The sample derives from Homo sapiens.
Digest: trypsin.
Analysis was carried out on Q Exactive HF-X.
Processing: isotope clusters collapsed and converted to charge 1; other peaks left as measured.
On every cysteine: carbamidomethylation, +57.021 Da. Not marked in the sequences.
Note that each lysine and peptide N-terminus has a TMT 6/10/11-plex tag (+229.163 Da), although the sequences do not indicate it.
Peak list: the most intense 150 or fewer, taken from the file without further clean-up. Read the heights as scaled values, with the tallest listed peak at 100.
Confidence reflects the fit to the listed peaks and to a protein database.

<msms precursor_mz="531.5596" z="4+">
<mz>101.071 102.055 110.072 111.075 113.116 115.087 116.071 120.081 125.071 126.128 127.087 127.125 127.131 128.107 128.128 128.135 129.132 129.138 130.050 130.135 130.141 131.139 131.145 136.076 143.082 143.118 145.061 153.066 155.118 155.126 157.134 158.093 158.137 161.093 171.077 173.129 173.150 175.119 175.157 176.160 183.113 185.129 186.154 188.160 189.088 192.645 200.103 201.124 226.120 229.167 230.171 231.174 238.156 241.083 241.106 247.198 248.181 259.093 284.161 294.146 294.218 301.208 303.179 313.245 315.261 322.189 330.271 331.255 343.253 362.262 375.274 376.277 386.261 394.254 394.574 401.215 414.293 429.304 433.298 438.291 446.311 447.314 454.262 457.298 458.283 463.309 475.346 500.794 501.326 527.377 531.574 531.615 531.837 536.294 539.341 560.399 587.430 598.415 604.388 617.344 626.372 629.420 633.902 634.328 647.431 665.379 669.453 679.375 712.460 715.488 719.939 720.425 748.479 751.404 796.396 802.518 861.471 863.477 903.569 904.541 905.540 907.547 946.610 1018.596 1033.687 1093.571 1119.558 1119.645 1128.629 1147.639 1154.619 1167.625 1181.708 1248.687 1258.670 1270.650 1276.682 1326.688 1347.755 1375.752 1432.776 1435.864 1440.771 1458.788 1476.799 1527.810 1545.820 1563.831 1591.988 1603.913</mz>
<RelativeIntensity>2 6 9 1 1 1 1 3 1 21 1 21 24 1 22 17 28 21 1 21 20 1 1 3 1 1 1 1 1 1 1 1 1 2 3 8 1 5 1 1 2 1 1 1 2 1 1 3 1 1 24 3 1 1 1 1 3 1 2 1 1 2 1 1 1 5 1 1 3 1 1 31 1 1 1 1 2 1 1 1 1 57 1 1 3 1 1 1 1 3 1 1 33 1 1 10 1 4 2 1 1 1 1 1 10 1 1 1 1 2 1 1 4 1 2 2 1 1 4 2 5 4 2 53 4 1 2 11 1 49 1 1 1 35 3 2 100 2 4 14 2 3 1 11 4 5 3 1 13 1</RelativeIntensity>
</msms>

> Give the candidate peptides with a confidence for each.
KQSTDEEVTSLAK (prob. 99%)

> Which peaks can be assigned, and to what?
| m/z | ion |
|---|---|
| 101.071 | immonium Q |
| 102.055 | immonium E |
| 126.128 | tag reporter |
| 127.125 | tag reporter |
| 127.131 | tag reporter |
| 128.128 | tag reporter |
| 128.135 | tag reporter |
| 129.132 | tag reporter |
| 129.138 | tag reporter |
| 130.135 | tag reporter |
| 130.141 | tag reporter |
| 131.139 | tag reporter |
| 131.145 | tag reporter |
| 157.134 | int LA-CO |
| 161.093 | int ST-CO |
| 171.077 | int ST-H2O |
| 173.129 | int VT-CO |
| 183.113 | int VT-H2O |
| 185.129 | int LA |
| 189.088 | int ST |
| 201.124 | int VT |
| 230.171 | tag ion |
| 231.174 | tag ion iso1 |
| 241.083 | int EE-H2O |
| 259.093 | int EE |
| 294.218 | b1++ |
| 376.277 | y1 |
| 429.304 | y2-H2O |
| 447.314 | y2 |
| 500.794 | b5-H2O++ |
| 560.399 | y3 |
| 587.430 | b1 |
| 629.420 | y4-H2O |
| 647.431 | y4 |
| 679.375 | b8-H2O++ |
| 715.488 | b2 |
| 748.479 | y5 |
| 802.518 | b3 |
| 903.569 | b4 |
| 1018.596 | b5 |
| 1119.645 | a6 |
| 1147.639 | b6 |
| 1248.687 | a7 |
| 1258.670 | b7-H2O |
| 1276.682 | b7 |
| 1347.755 | a8 |
| 1375.752 | b8 |
| 1458.788 | b9-H2O |
| 1476.799 | b9 |
| 1545.820 | b10-H2O |
| 1563.831 | b10 |

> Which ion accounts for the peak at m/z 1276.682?
m/z 1276.682 = b7; the first 7 residues (KQSTDEE), charge 1+.

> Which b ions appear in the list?
b1, b2, b3, b4, b5, b6, b7, b8, b9 and b10.